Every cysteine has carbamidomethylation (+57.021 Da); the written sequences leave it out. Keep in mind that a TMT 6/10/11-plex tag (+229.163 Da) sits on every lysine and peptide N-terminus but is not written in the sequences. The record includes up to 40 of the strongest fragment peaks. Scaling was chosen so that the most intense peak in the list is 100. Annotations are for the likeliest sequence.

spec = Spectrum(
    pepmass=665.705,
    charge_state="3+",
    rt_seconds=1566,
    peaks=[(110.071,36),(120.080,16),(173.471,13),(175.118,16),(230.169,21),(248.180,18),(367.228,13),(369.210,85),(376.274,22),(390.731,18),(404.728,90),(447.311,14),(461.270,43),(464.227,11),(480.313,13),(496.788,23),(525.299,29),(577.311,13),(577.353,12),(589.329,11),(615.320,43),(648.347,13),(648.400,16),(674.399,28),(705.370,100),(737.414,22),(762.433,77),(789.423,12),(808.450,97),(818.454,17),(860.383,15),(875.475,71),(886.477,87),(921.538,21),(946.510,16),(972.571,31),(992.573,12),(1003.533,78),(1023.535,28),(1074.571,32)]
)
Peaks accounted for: [(705.370, "y7"), (808.450, "b6"), (404.728, "b6++"), (369.210, "b5++"), (1003.533, "y11"), (875.475, "y9"), (461.270, "b7++"), (110.071, "immonium H"), (1074.571, "y12"), (525.299, "b9++"), (496.788, "b8++"), (737.414, "b5"), (230.169, "whole tag"), (921.538, "b7"), (818.454, "y8"), (946.510, "y10"), (175.118, "y1"), (648.347, "y6"), (577.311, "y5"), (367.228, "b1"), (480.313, "b2"), (992.573, "b8"), (464.227, "y4"), (589.329, "b11++")]
Peptide: HIAEGALAGAGLGAIMASR (prob. 99%)
Mods: only the fixed ones; Formula: C83[13C]4H148N25[15N]O25S; Theoretical neutral mass: 1994.0934 Da; Matched intensity: 66%; Taxon: Chaetomium thermophilum; Measured neutral mass: 1994.093 Da

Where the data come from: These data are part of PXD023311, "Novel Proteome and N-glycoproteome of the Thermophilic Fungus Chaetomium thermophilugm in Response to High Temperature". The sample was sourced from Thermochaetoides thermophila. Recorded for this sample: strain: CGMCC 3.17990; material: mycelium; medium: CCM medium; time: 3 days growth; temperature: 30, 50 and 55 °C mixed in one TMT set; fraction: 5. Protease used: trypsin. Instrument used: Q Exactive Plus. Fragmentation used: HCD.